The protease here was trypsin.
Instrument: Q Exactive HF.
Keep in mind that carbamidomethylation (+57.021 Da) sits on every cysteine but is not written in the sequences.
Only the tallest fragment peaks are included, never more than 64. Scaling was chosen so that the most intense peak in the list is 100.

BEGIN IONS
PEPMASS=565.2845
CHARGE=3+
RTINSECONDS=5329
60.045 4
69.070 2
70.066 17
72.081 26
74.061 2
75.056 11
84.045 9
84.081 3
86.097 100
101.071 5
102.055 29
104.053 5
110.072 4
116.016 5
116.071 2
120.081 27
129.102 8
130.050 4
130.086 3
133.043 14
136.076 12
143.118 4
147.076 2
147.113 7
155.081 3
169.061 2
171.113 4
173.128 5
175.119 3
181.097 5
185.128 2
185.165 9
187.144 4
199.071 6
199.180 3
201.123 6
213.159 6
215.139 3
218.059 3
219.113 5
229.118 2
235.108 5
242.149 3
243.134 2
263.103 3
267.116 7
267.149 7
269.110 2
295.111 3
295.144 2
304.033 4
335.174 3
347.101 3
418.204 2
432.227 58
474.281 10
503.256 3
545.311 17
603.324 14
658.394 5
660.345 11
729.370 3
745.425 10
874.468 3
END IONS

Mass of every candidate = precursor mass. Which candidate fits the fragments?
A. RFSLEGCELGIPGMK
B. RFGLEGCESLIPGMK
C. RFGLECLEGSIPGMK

B: RFGLEGCESLIPGMK.

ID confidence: 0.99
Assigned peaks:
| m/z | ion |
|---|---|
| 60.045 | imm. S |
| 70.066 | imm. P |
| 74.061 | y1++ |
| 84.045 | imm. E-H2O |
| 84.081 | imm. K-NH3 |
| 86.097 | imm. L/I |
| 102.055 | imm. E |
| 104.053 | imm. M |
| 120.081 | imm. F |
| 129.102 | y1-H2O |
| 130.086 | y1-NH3 |
| 133.043 | imm. C(cam) |
| 143.118 | GL-CO internal |
| 147.113 | y1 |
| 155.081 | PG internal |
| 171.113 | GL internal |
| 173.128 | SL-CO internal |
| 201.123 | SL internal |
| 215.139 | LE-CO internal |
| 218.059 | GC internal |
| 243.134 | LE internal |
| 335.174 | y3 |
| 347.101 | EGC internal |
| 432.227 | y4 |
| 474.281 | b4 |
| 545.311 | y5 |
| 603.324 | b5 |
| 658.394 | y6 |
| 660.345 | b6 |
| 745.425 | y7 |
| 874.468 | y8 |